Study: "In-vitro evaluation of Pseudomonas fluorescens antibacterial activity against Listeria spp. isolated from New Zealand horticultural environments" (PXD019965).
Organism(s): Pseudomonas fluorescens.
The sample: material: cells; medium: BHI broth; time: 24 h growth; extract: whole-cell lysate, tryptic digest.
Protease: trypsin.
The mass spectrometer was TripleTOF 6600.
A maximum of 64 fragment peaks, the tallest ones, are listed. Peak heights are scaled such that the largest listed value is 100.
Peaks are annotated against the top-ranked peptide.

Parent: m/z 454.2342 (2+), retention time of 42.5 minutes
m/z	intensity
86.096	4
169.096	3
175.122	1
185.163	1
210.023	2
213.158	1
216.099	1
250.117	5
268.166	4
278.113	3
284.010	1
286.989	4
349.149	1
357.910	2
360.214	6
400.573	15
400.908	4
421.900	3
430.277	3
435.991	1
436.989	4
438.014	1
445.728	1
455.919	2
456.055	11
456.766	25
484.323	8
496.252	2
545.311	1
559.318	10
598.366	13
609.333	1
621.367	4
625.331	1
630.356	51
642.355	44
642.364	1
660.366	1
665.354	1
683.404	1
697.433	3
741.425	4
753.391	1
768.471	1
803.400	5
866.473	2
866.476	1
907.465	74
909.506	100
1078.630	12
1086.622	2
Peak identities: 430.277 (y4); 559.318 (y5); 630.356 (y6); 278.113 (b2); 349.149 (b3); 250.117 (a2); 907.465 (precursor); 86.096 (Imm-L/I)
Rank 1: NYAEALAR (confidence 99%)
Elemental formula: C39H62N12O13
Calculated monoisotopic mass: 906.4559 Da
Precursor error: -2.3 ppm
Explained intensity: 33%
Bonds covered: 3 of 7
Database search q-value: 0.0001
Protein: Glycine--tRNA ligase beta subunit (glyS, C3KE40)
Residues: 628-635
Precursor neutral mass: 906.454 Da
Order not fixed by the main ion series: N1-Y2, A5-R8